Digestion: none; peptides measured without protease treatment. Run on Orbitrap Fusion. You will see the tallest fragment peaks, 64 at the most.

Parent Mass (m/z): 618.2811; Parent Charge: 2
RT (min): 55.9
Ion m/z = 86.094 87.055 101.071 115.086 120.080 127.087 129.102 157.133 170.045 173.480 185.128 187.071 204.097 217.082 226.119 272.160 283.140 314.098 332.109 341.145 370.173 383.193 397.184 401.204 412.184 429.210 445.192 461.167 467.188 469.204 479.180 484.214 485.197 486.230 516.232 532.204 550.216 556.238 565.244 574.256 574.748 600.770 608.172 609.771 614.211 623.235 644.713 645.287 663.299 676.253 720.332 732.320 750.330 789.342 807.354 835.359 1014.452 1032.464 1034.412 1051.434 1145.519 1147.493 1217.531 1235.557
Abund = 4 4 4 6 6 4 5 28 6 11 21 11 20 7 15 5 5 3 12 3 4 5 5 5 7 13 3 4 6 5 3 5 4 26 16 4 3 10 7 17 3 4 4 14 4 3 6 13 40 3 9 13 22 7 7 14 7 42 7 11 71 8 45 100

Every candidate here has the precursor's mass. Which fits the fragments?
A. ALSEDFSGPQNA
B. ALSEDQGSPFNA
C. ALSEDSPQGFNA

Option A. The matched b and y ions number 14 for A, 9 for B and 9 for C.

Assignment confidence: high, 99%
Peaks accounted for: {"204.097": "y2", "429.210": "y4", "486.230": "y5", "720.332": "y7", "835.359": "y8", "1051.434": "y10", "185.128": "b2", "272.160": "b3", "401.204": "b4", "516.232": "b5", "663.299": "b6", "750.330": "b7", "807.354": "b8", "1032.464": "b10", "187.071": "y2-NH3", "412.184": "y4-NH3", "469.204": "y5-NH3", "556.238": "y6-NH3", "1034.412": "y10-NH3", "1147.493": "y11-NH3", "383.193": "b4-H2O", "645.287": "b6-H2O", "732.320": "b7-H2O", "789.342": "b8-H2O", "1014.452": "b10-H2O", "157.133": "a2", "609.771": "p-NH3 2+", "1235.557": "p", "217.082": "internal-SE", "226.119": "internal-PQ", "283.140": "internal-GPQ", "314.098": "internal-SED-H2O", "332.109": "internal-SED", "370.173": "internal-SGPQ", "397.184": "internal-GPQN", "445.192": "internal-LSED", "479.180": "internal-SEDF", "87.055": "imm. N", "101.071": "imm. Q", "120.080": "imm. F"}